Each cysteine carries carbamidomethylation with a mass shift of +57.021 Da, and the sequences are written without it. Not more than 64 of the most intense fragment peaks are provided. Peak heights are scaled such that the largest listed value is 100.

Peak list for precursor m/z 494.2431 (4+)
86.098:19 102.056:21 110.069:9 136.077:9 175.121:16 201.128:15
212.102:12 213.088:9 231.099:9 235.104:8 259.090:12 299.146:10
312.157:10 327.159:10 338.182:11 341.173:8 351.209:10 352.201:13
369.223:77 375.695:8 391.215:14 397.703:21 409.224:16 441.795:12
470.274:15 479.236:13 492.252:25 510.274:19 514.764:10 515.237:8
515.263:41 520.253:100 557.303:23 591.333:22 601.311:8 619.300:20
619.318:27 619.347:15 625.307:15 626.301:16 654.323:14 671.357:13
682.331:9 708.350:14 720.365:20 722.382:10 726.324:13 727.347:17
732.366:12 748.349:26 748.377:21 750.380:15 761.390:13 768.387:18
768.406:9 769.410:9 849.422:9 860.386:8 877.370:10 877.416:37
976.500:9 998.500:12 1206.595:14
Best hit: RSFEVEEVETPNSTPPR
Probability correct: 0.99
Monoisotopic mass: 1972.9490 Da | Explained intensity: 47% | Backbone bonds with an ion: 12 of 16 | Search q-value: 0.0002 | Protein: Septin-9 (SEPTIN9, Q9UHD8) | Location: 29-45 | Organism: Homo sapiens | Neutral mass: 1972.943 Da
Ions assigned:
y1 175.121
y3 369.223
y4 470.274
y5 557.303
y6 671.357
y7 768.406
y9 998.500
b3 391.215
b4 520.253
b5 619.318
b6 748.349
b7 877.416
b10 1206.595
y3-NH3 352.201
y6-NH3 654.323
y7-H2O 750.380
y7-H2O 2+ 375.695
b5-H2O 601.311
b7-NH3 860.386
int ET-H2O 213.088
int ET 231.099
imm. E 102.056
y7 M+1 769.410

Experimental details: The sample under study is from Homo sapiens. Protease: trypsin. Mass spectrometer used: TripleTOF 5600.